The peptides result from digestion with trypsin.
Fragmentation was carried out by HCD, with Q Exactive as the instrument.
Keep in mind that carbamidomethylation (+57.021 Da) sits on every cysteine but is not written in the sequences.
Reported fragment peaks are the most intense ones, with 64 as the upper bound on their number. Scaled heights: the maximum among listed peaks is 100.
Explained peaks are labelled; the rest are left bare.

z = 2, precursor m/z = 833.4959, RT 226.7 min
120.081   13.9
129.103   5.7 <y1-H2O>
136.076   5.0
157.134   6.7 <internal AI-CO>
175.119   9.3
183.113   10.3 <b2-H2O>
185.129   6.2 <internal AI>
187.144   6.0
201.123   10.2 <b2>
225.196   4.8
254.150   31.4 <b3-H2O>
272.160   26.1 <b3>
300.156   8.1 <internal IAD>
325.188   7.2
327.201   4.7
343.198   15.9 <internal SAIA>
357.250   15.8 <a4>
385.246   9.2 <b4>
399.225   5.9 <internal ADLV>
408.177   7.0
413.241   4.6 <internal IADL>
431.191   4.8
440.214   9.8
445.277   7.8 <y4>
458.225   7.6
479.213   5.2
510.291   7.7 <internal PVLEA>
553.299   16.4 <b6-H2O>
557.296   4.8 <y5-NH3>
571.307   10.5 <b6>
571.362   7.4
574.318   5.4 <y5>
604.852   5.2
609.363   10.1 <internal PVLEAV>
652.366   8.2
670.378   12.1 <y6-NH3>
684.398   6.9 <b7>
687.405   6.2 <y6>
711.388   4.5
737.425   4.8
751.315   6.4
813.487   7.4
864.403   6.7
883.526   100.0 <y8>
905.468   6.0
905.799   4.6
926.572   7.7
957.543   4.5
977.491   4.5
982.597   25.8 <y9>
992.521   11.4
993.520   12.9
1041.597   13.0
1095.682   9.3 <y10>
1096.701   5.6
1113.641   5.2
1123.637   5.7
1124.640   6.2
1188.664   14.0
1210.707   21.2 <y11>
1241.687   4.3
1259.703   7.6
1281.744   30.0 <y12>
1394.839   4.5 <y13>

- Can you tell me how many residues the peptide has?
  The peptide has 16 residues.

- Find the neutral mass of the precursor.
  The neutral mass is 1664.977 Da, from (m/z − 1.00728) × 2.

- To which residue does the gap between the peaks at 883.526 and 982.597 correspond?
  The gap comes to 99.071. The residue that fits is valine (V), residue mass 99.068.

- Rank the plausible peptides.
  ISAIADLVPVLEAVQK
Estimated confidence: 0.99
Next best: none in contention

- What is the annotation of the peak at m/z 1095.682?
  You are looking at y10 at m/z 1095.682, which corresponds to the last 10 residues (LVPVLEAVQK), charge 1+.

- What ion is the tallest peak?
  The ion y8 gives the peak at m/z 883.526; it corresponds to the last 8 residues (PVLEAVQK), charge 1+.

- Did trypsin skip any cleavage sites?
  None present.

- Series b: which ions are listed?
  b2, b3, b4, b6 and b7.